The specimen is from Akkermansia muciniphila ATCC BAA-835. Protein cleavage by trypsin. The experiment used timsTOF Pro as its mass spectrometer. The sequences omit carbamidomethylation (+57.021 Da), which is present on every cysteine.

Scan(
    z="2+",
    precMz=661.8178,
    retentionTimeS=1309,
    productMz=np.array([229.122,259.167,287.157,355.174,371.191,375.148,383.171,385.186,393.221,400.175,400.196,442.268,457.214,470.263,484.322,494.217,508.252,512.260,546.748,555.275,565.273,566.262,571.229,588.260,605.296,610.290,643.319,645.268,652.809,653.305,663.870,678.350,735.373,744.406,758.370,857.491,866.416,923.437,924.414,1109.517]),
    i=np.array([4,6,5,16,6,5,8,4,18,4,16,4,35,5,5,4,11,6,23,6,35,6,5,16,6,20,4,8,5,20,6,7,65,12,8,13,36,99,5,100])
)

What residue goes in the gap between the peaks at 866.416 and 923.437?
Gap of 57.021 observed, consistent with residue mass 57.021 for glycine (G).

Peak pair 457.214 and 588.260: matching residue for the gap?
Observed 131.046, residue mass 131.040, matched to methionine (M).

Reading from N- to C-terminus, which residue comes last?
Arginine, written R.

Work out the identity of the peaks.
y3 +FAR = 393.221, y4 +D = 508.252, y5 +G = 565.273, y6 +L = 678.350, y7 +G = 735.373, y8 +M = 866.416, y9 +G = 923.437, y10 +W = 1109.517, b3 +NVW = 400.196, b4 +G = 457.214, b5 +M = 588.260, b7 +GL = 758.370, y10-NH3++ = 546.748, b3-NH3 = 383.171, b5-NH3 = 571.229, prec-H2O++ = 652.809, prec-NH3++ = 653.305, int(WGM) = 375.148

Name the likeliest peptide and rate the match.
NVWGMGLGDFAR
Estimated confidence: high

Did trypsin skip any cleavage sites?
No, none.

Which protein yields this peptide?
Outer membrane autotransporter barrel domain protein (Amuc_1620, B2ULZ6), residues 780 to 791.

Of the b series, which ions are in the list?
b3, b4, b5 and b7.